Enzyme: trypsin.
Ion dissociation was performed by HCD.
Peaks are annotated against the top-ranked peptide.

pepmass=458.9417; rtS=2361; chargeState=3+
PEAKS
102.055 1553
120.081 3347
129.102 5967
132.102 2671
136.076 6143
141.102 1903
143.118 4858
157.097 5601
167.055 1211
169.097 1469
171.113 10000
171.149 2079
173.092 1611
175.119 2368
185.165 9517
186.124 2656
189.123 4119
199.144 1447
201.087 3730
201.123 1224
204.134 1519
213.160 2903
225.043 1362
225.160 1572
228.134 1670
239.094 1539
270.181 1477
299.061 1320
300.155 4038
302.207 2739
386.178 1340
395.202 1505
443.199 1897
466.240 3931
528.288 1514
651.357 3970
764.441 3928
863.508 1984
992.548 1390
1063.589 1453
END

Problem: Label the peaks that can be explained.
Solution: immonium E = 102.055; immonium Y = 136.076; y1 = 175.119; a2 = 185.165; b2 = 213.160; internal VVA = 270.181; internal VAE = 300.155; y3 = 395.202; y4 = 466.240; y5 = 651.357; y6 = 764.441; y7 = 863.508; y8 = 992.548; y9 = 1063.589

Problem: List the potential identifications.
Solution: IVVAEVIK(+57.02)AYGR
Probability: 0.90

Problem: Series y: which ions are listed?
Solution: y1, y3, y4, y5, y6, y7, y8 and y9.

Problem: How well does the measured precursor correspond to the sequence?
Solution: Calculated m/z 458.9416 implies an error of +0.1 ppm.

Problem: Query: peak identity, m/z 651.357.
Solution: mz=651.357; ion=y5; description=the last 5 residues (KAYGR), charge 1+

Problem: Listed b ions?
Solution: b2.